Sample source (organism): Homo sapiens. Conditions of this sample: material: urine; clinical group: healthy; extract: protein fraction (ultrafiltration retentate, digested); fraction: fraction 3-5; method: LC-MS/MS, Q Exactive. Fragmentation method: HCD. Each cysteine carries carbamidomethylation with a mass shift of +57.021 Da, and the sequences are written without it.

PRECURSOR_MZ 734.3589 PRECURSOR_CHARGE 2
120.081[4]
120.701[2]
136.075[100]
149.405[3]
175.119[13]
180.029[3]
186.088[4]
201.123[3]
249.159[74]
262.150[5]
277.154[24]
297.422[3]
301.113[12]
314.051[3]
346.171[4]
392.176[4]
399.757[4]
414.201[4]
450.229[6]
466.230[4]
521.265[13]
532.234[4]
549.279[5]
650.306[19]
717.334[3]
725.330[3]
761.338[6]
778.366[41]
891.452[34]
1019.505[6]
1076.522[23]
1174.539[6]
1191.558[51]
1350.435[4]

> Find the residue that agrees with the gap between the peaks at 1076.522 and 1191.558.
The spacing comes out at 115.036. That corresponds to aspartate (D), residue mass 115.027.

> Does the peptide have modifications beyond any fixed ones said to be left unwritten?
No, there is none to report.

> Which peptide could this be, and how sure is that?
YLDGQLQEASTSR
Match confidence: 99%
Other candidates: none in contention

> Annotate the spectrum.
136.075 (immonium Y); 249.159 (a2+); 1191.558 (y11+); 778.366 (y7+); 891.452 (y8+); 277.154 (b2+); 1076.522 (y10+); 650.306 (y6+); 521.265 (y5+); 175.119 (y1+); 301.113 (internal DGQ); 450.229 (y4+); 1174.539 (y11-NH3+); 761.338 (y7-NH3+); 1019.505 (y9+); 262.150 (y2+); 392.176 (b3+); 186.088 (internal GQ); 346.171 (y3-NH3+)

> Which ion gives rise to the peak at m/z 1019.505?
The ion y9+ gives the peak at m/z 1019.505; it corresponds to the last 9 residues (QLQEASTSR), charge 1+.